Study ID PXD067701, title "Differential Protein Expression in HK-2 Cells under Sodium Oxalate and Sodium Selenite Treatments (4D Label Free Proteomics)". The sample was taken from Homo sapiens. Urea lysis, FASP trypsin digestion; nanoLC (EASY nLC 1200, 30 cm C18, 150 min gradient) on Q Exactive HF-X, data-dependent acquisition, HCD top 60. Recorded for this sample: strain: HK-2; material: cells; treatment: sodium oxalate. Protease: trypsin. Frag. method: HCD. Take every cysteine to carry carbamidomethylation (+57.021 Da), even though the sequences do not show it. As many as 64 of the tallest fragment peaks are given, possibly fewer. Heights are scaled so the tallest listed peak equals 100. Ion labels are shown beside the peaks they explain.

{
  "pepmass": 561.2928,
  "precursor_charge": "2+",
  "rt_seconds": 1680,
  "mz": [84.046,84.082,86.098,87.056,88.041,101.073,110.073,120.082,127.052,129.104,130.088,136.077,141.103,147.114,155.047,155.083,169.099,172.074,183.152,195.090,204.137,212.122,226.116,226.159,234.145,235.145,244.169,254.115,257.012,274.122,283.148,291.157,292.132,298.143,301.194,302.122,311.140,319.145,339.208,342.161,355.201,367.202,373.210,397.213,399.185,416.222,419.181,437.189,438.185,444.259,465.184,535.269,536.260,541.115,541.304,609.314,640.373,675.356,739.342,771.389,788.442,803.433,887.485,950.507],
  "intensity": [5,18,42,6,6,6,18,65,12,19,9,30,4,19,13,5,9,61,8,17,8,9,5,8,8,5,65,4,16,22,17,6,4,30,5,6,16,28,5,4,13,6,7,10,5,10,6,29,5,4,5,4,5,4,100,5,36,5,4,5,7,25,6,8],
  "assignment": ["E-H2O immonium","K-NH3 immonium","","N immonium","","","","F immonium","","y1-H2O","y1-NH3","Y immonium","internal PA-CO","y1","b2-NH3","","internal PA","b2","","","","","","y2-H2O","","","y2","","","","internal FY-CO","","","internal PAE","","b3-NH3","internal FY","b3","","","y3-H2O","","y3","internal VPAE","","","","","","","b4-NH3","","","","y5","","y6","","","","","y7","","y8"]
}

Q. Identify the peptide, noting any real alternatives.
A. GNFYVPAEPK (0.99)

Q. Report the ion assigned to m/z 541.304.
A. The ion at m/z 541.304 is y5, corresponding to the last 5 residues (PAEPK), charge 1+.